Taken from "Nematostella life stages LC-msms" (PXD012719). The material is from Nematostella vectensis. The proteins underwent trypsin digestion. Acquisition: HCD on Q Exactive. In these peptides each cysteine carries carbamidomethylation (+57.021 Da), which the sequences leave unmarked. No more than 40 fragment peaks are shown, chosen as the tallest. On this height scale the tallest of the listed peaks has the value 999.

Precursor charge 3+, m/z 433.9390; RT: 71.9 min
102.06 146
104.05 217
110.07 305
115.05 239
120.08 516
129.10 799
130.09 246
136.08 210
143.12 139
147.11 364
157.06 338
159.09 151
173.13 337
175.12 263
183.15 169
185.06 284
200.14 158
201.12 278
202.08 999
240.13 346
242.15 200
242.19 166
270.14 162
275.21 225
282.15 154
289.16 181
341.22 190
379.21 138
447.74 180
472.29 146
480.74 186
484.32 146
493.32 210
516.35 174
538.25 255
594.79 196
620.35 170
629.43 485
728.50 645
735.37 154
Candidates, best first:
* SNLGTVVLQLKK - 0.99
Modified residues: none | Calculated monoisotopic mass: 1298.7922 Da | Error: +2.3 ppm | Explained intensity: 44% | Backbone bonds with an ion: 7 of 11
Annotation: 147.11 (y1), 275.21 (y2), 516.35 (y4), 629.43 (y5), 728.50 (y6), 493.32 (y9++), 202.08 (b2), 129.10 (y1-H2O), 130.09 (y1-NH3), 484.32 (y9-H2O++), 185.06 (b2-NH3), 341.22 (internal VLQ)